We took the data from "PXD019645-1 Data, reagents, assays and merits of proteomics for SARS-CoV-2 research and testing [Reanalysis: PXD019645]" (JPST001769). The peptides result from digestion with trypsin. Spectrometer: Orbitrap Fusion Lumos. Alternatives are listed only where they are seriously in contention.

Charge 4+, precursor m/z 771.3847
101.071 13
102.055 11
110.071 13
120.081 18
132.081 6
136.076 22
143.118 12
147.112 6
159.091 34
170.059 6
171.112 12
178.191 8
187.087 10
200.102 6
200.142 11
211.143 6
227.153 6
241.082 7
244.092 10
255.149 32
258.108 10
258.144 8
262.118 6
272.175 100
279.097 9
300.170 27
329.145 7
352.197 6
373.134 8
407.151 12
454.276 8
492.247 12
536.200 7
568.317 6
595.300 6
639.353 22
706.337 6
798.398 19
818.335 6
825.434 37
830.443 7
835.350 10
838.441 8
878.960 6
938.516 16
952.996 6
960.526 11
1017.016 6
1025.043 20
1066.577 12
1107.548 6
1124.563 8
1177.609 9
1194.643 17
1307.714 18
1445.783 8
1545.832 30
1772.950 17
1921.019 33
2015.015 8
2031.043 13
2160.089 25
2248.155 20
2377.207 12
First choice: WIYDQEAQEFNITHLQQLWANHAVK, high, 99%
Formula: C142H204N38O40; Precursor error: -0.0 ppm; Matched intensity: 73%
Fragment annotation:
mz,ion
147.11,y_1
454.28,y_4
568.32,y_5
639.35,y_6
825.43,y_7
938.52,y_8
1066.58,y_9
1194.64,y_10
1307.71,y_11
1545.83,y_13
1772.95,y_15
960.53,y_16++
1025.04,y_17++
2248.16,y_19
1124.56,y_19++
2377.21,y_20
300.17,b_2
835.35,b_6
1177.61,y_10-NH3
2031.04,y_17-H2O
2160.09,y_18-NH3
818.34,b_6-NH3
272.18,a_2
143.12,AV-CO internal
171.11,AV internal
200.10,AQ internal
244.09,DQ internal
258.11,QE internal
262.12,FN internal
279.10,YD internal
329.15,QEA internal
352.20,ITH internal
373.13,DQE internal
536.20,YDQE internal
101.07,immonium Q
102.06,immonium E
110.07,immonium H
120.08,immonium F
136.08,immonium Y
159.09,immonium W